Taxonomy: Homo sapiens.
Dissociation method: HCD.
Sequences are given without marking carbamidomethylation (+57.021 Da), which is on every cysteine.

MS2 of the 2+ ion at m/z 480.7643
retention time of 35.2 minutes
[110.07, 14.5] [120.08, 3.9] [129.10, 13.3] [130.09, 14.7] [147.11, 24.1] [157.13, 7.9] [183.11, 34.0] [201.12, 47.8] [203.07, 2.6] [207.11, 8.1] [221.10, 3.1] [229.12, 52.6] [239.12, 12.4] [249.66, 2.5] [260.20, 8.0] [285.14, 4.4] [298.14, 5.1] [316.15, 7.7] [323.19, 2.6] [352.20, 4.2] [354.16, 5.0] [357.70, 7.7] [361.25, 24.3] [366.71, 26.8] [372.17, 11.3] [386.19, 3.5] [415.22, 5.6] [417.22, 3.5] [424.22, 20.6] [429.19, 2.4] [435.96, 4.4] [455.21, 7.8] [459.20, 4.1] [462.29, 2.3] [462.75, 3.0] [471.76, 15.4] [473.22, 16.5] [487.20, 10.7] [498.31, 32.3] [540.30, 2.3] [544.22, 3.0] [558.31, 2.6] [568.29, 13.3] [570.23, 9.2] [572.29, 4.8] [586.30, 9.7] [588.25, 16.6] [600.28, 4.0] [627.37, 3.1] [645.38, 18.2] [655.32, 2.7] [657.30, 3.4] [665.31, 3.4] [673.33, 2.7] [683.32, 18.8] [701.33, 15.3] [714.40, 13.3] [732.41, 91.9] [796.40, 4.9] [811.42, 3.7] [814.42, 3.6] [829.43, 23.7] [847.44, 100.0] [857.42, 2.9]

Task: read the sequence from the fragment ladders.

For precursor m/z 480.7643 and charge 2+: neutral mass 959.514 Da.

Start at 19.018 (water plus a proton) and follow the y series from the C-terminus:
y1 147.11: +128.09 = K
y2 260.20: +113.09 = L/I
y3 361.25: +101.05 = T
y4 498.31: +137.06 = H
y5 645.38: +147.07 = F
y6 732.41: +87.03 = S
y7 847.44: +115.03 = D
MH+ minus the last y ion: 113.08 = L/I

From the N-terminus, the b series, with one proton (1.007) as its origin:
b2 229.12: +228.11 = possibly D + L/I, or E + V, or M + P
b3 316.15: +87.03 = S
b5 600.28: +284.13 = possibly F + H
b6 701.33: +101.05 = T
b7 814.42: +113.09 = L/I
Spacing between the final b ion and MH+ minus water: 128.09 = K

Matched peptide: LDSFHTLK. Calculated mass: 959.508 Da. Note that the steps do not separate L from I.

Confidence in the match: 0.99
Peak assignments: 110.07 [H immonium]; 120.08 [F immonium]; 129.10 [y1-H2O+]; 130.09 [y1-NH3+]; 147.11 [y1+]; 201.12 [a2+]; 203.07 [int DS]; 221.10 [int HT-H2O]; 229.12 [b2+]; 239.12 [int HT]; 249.66 [y4++]; 260.20 [y2+]; 285.14 [int FH]; 298.14 [b3-H2O+]; 316.15 [b3+]; 323.19 [y5++]; 352.20 [int HTL]; 354.16 [int SFH-H2O]; 357.70 [y6-H2O++]; 361.25 [y3+]; 366.71 [y6++]; 372.17 [int SFH]; 386.19 [int FHT]; 415.22 [y7-H2O++]; 424.22 [y7++]; 471.76 [prec-H2O++]; 473.22 [int SFHT]; 487.20 [int DSFH]; 498.31 [y4+]; 572.29 [a5+]; 600.28 [b5+]; 627.37 [y5-H2O+]; 645.38 [y5+]; 673.33 [a6+]; 683.32 [b6-H2O+]; 701.33 [b6+]; 714.40 [y6-H2O+]; 732.41 [y6+]; 796.40 [b7-H2O+]; 814.42 [b7+]; 829.43 [y7-H2O+]; 847.44 [y7+]